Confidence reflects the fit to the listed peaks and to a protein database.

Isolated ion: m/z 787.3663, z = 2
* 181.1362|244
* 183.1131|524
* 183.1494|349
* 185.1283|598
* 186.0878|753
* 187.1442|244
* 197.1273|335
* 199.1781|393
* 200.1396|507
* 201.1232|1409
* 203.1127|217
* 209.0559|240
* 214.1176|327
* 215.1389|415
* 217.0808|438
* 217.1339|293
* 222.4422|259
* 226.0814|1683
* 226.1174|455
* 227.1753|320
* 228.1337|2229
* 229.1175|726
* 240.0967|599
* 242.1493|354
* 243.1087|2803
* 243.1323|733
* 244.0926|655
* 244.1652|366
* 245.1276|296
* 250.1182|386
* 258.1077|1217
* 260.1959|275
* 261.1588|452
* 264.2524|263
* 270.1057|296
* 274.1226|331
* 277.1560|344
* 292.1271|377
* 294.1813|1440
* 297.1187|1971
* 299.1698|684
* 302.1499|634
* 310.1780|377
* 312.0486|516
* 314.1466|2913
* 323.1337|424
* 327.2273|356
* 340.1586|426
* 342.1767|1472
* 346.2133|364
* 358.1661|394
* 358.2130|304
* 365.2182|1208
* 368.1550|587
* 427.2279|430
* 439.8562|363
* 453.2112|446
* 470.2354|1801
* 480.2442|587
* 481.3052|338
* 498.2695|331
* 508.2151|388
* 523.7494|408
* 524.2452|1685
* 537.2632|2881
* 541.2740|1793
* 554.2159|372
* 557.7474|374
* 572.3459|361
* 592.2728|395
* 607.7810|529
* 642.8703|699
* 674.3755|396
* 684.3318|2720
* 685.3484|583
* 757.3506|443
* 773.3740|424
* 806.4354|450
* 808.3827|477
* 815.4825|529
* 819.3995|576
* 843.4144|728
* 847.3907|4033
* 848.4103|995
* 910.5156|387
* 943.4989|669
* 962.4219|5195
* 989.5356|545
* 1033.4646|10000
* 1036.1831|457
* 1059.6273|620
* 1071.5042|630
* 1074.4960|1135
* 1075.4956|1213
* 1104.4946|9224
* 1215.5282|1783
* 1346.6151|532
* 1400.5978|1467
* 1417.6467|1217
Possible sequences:
1. [Carbamyl]-LANQAADYFGDAFK (confidence 99%)
Mods: carbamylation on the N-terminus; Formula: C71H100N18O23; Calculated mass: 1572.7209 Da; Mass error: -1.8 ppm; Share of listed intensity explained: 62%; Source protein: Programmed cell death 6-interacting protein (PDCD6IP, Q8WUM4); Position in protein: 216-229; Taxon: Homo sapiens
Peak labels:
| m/z | ion |
|---|---|
| 186.0878 | internal-AN |
| 200.1396 | a2 |
| 228.1337 | b2 |
| 243.1087 | internal-NQ |
| 244.0926 | internal-GDA |
| 258.1077 | internal-AAD |
| 277.1560 | y2-NH3 |
| 294.1813 | y2 |
| 314.1466 | internal-ANQ |
| 342.1767 | b3 |
| 365.2182 | y3 |
| 453.2112 | b4-NH3 |
| 470.2354 | b4 |
| 480.2442 | y4 |
| 524.2452 | b5-NH3 |
| 537.2632 | y5 |
| 541.2740 | b5 |
| 607.7810 | y11-H2O(2+) |
| 684.3318 | y6 |
| 847.3907 | y7 |
| 962.4219 | y8 |
| 1033.4646 | y9 |
| 1104.4946 | y10 |
| 1215.5282 | y11-NH3 |
| 1346.6151 | y12 |
| 1400.5978 | y13-NH3 |
| 1417.6467 | y13 |

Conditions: This one is from Homo sapiens. The sample: material: cell lysate tryptic digest; method: 1D RP UHPLC-MS/MS, 480 min gradient. The peptides come from proteins digested with trypsin. Fragmentation used: HCD.